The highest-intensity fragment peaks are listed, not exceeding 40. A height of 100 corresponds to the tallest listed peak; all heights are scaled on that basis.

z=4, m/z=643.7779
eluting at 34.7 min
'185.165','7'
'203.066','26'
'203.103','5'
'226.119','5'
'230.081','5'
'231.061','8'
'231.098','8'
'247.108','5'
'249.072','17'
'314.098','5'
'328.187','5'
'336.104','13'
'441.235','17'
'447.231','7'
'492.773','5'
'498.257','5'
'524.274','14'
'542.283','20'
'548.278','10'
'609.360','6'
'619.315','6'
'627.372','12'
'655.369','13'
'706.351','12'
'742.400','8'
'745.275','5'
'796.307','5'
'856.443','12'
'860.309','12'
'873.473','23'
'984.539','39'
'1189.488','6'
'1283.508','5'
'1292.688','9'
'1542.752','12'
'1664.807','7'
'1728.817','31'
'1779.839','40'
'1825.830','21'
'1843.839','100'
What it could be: {"RFHTLSGGKPQM(+15.99)EGADDYTESDD": "high"}
Chemical formula: C106H158N30O43S
Bond coverage: 11 of 22
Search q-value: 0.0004
Precursor neutral mass: 2571.082 Da
Residues the ladder does not order: R1-H3, P10-G14, A15-D16, Y18-E20
Ion assignments: 249.072 [y2]; 336.104 [y3]; 441.235 [b3]; 542.283 [b4]; 655.369 [b5]; 328.187 [b5++]; 742.400 [b6]; 856.443 [b8]; 984.539 [b9]; 492.773 [b9++]; 1542.752 [b14]; 1728.817 [b16]; 1843.839 [b17]; 231.061 [y2-H2O]; 524.274 [b4-H2O]; 1292.688 [b12-CH4SO]; 1664.807 [b16-CH4SO]; 1779.839 [b17-CH4SO]; 1825.830 [b17-H2O]; 627.372 [a5]; 203.066 [internal SD]; 203.103 [internal TE-CO]; 226.119 [internal PQ]; 231.098 [internal TE]

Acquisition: The protease used was trypsin.